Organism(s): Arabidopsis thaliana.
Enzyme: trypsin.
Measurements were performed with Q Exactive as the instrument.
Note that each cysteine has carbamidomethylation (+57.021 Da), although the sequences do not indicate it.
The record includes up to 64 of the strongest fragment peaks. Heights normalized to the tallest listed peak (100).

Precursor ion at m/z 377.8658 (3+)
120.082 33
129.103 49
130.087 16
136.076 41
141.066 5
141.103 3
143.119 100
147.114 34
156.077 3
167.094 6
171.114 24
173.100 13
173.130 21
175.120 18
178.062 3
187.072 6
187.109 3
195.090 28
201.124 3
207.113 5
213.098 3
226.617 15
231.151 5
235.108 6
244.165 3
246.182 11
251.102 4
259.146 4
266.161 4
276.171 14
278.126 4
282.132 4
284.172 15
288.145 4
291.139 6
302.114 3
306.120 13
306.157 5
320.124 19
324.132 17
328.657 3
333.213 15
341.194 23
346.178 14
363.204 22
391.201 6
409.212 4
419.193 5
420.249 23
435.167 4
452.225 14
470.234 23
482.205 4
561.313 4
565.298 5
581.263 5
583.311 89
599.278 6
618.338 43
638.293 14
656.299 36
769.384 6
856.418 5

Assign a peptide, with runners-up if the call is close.
KFSLGEEGHK (confidence 99%)

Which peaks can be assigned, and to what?
147.114: y1 +K, 284.172: y2 +H, 341.194: y3 +G, 470.234: y4 +E, 599.278: y5 +E, 656.299: y6 +G, 328.657: y6 2+, 769.384: y7 +L, 856.418: y8 +S, 276.171: b2 +KF, 363.204: b3 +S, 129.103: y1-H2O, 130.087: y1-NH3, 266.161: y2-H2O, 452.225: y4-H2O, 226.617: y4-H2O 2+, 581.263: y5-H2O, 291.139: y5-H2O 2+, 638.293: y6-H2O, 259.146: b2-NH3, 346.178: b3-NH3, 173.100: b3-H2O 2+, 306.120: internal EGH-H2O, 324.132: internal EGH, 120.082: imm F

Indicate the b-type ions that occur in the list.
b2 and b3.

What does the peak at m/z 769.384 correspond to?
The peak at m/z 769.384 is y7: the last 7 residues (LGEEGHK), charge 1+.